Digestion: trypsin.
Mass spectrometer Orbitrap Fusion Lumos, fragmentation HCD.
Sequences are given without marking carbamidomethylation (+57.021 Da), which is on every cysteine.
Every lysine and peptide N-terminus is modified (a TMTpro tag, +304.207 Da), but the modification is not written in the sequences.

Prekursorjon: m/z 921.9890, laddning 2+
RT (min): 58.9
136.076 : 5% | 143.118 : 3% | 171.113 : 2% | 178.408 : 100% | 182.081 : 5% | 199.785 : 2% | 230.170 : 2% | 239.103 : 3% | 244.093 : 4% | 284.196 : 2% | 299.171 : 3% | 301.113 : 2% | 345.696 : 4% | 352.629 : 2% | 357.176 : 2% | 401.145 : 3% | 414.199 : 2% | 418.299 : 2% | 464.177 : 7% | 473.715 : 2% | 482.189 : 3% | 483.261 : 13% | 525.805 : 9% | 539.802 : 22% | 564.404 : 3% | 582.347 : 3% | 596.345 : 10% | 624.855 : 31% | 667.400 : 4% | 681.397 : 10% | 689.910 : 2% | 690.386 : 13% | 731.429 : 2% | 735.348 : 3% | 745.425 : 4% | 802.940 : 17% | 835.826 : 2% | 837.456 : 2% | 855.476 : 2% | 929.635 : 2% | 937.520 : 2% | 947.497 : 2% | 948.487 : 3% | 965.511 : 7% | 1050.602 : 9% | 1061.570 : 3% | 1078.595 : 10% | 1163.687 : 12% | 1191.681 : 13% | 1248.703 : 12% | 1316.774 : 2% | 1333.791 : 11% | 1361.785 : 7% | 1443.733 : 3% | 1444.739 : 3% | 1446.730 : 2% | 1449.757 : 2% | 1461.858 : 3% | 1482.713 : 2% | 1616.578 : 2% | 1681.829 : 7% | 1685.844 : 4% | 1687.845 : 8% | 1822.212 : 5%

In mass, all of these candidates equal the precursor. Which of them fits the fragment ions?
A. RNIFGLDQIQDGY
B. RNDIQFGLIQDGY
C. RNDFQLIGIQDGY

Answer C: RNDFQLIGIQDGY. Number of matched b and y ions: 9 for A, 12 for B and 16 for C.

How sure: 0.99
Interpreted peaks: {"136.076": "imm(Y)", "143.118": "int IG-CO", "171.113": "int IG", "182.081": "y1", "239.103": "y2", "244.093": "int QD", "284.196": "int LIG", "299.171": "int GIQ", "301.113": "int QDG", "357.176": "int IQD", "414.199": "int GIQD", "464.177": "y4-H2O", "482.189": "y4", "539.802": "b6 2+", "596.345": "b7 2+", "624.855": "b8 2+", "681.397": "b9 2+", "690.386": "b3", "745.425": "b10 2+", "802.940": "b11 2+", "837.456": "b4", "937.520": "a5", "947.497": "b5-H2O", "948.487": "b5-NH3", "965.511": "b5", "1050.602": "a6", "1061.570": "b6-NH3", "1078.595": "b6", "1163.687": "a7", "1191.681": "b7", "1248.703": "b8", "1333.791": "a9", "1361.785": "b9"}